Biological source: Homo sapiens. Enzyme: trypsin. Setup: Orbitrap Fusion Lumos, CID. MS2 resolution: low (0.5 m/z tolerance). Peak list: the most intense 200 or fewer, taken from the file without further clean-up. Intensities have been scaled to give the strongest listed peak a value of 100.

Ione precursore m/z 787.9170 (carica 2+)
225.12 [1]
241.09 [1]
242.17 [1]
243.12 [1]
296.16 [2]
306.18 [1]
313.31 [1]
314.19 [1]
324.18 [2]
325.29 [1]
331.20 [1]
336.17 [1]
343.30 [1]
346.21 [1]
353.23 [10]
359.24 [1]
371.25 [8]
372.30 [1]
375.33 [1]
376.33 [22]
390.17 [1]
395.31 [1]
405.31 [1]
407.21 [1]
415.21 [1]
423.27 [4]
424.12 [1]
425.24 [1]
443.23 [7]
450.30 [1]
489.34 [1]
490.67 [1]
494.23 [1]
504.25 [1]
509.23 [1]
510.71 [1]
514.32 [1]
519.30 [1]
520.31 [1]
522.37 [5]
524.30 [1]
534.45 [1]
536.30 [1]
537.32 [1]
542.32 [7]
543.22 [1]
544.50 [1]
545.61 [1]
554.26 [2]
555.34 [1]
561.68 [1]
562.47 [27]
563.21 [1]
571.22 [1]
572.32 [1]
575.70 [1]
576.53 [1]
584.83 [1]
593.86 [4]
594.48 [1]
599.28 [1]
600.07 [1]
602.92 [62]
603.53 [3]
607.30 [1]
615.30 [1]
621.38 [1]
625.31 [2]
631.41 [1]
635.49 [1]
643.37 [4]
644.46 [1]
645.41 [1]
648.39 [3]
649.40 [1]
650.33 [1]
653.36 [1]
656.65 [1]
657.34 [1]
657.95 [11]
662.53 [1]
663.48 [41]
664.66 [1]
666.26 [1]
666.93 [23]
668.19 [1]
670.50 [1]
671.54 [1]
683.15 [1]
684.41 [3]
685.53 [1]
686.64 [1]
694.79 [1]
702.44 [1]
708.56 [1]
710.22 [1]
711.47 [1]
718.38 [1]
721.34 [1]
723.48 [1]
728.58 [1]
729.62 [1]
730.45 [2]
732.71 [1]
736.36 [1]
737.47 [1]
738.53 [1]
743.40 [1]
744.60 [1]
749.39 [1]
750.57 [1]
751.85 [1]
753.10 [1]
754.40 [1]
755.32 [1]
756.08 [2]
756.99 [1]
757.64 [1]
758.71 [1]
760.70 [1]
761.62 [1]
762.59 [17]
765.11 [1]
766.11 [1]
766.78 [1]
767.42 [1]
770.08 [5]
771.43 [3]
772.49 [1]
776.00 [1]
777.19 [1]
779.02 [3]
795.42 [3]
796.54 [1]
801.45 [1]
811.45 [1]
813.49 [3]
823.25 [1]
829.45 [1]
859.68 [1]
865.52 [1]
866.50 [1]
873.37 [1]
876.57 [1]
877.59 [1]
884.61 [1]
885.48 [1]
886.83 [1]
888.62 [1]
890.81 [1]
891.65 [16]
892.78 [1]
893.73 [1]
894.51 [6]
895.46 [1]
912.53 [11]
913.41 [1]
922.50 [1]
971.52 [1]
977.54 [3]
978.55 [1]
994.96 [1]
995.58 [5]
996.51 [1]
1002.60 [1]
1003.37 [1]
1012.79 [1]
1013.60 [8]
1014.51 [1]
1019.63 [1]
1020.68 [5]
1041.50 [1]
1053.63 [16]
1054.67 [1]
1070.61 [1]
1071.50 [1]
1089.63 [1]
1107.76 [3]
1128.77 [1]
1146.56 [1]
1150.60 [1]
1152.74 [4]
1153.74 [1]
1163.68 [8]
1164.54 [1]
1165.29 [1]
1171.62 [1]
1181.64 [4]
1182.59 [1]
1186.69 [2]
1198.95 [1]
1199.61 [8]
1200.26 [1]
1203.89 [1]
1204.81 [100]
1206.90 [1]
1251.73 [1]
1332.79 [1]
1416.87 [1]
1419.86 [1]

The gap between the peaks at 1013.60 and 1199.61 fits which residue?
The interval measures 186.01 and matches tryptophan (W), residue mass 186.08.

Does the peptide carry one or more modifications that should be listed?
Yes; a TMT 6/10/11-plex tag on K11.

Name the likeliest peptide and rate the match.
ELQPSEEVTWK(+229.16)
Assignment confidence: 0.99

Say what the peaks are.
mz,ion
1204.81,y(8)
602.92,y(8)^2
663.48,y(3)
562.47,y(2)
666.93,y(9)^2
376.33,y(1)
762.59,y(4)
891.65,y(5)
657.95,y(9)-H2O^2
912.53,b(8)
353.23,b(3)-H2O
1199.61,b(10)
1013.60,b(9)
371.25,b(3)
894.51,b(8)-H2O
1020.68,y(6)
995.58,b(9)-H2O
1181.64,b(10)-H2O
779.02,prec-H2O^2
795.42,b(7)-H2O
813.49,b(7)
684.41,b(6)
1107.76,y(7)
796.54,b(7)-H2O isotope
913.41,b(8) isotope
664.66,y(3) isotope
685.53,b(6) isotope
1014.51,b(9) isotope
892.78,y(5) isotope
372.30,b(3) isotope

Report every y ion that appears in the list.
y1, y2, y3, y4, y5, y6, y7, y8 and y9.